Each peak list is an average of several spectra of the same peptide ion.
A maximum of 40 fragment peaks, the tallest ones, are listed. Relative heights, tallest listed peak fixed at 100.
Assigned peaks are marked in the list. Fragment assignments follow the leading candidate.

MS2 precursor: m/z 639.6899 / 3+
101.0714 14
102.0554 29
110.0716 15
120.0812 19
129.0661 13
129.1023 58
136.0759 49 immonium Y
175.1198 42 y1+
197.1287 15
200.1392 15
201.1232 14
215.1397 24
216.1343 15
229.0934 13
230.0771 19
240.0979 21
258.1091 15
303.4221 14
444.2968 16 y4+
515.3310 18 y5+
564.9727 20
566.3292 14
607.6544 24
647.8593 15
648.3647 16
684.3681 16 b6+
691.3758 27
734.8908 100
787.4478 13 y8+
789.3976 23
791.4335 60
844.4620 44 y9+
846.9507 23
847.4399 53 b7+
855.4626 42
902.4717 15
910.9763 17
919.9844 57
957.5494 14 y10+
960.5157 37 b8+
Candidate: RPDITTYLLGSNAAAVVR (90%)
PTMs: none | Formula: C84H141N25O26 | From protein: Universal stress protein F (uspF, P37903)

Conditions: The analysed material came from Escherichia coli. Fragment ions were generated by HCD.